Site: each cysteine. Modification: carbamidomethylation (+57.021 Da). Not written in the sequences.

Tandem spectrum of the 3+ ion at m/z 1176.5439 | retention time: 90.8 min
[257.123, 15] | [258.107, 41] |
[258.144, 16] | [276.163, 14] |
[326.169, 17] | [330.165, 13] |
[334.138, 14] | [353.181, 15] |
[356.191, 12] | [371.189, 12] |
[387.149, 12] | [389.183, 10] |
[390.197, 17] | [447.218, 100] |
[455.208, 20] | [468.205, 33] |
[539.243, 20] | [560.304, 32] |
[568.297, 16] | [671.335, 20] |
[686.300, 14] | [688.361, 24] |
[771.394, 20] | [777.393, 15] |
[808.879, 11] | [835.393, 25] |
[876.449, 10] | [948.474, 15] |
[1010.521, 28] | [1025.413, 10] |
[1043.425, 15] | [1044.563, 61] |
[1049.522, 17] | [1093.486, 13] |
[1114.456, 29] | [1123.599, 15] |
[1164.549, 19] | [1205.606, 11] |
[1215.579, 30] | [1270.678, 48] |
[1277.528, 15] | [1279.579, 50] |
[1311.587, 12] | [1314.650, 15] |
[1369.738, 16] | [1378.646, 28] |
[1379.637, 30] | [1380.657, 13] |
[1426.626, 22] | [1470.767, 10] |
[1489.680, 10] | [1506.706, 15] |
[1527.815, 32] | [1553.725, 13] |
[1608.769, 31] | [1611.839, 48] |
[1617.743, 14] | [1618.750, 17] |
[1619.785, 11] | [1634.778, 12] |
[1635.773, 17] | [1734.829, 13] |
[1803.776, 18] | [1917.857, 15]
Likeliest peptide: EQIDAEGGDGAAYSTSEIVQQVDDTLM(+15.99)QLGNEK, 90%
Calculated monoisotopic mass: 3526.5893 Da
Explained intensity: 57%
Organism: Phaeodactylum tricornutum
Observed mass: 3526.610 Da
Residues the ladder does not order: E1-Q2, D4-E6, G7-A11, S14-V19, N31-K33
Marked peaks:
mz,ion
447.22,y4
1279.58,y11
258.11,b2
468.21,b4-H2O
560.30,y5
1215.58,y11-CH4SO
1114.46,b12
1378.65,y12
835.39,y7
688.36,y6
539.24,b5-H2O
771.39,y7-CH4SO
671.34,y6-NH3
1164.55,y10
390.20,y3
1618.75,y14-NH3 M+1
1049.52,y9
1635.77,y31(2+)
258.14,y2-H2O
1314.65,y12-CH4SO
353.18,b3-H2O
1506.71,y13
257.12,internal QQ
948.47,y8
1277.53,b13
1043.43,b11
686.30,b6
1617.74,y14-NH3
330.17,internal SEI
356.19,internal VQQ
1634.78,y14
371.19,b3
808.88,y14-H2O(2+)
1489.68,y13-NH3
1025.41,b11-H2O
389.18,internal LM(+15.99)Q
Looks chimeric with: FTFDSDLGTVFITSGTGVIGYR/2 at m/z 1177.09, with y10 1010.52, y11 1123.60, y12 1270.68, y13 1369.74, y15 1527.82

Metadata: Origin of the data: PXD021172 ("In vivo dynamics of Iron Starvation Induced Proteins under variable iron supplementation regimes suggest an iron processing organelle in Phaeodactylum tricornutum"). Sample organism: Phaeodactylum tricornutum. Sample details: material: cells. The protease here was trypsin. Measurements were performed with Q Exactive Plus as the instrument.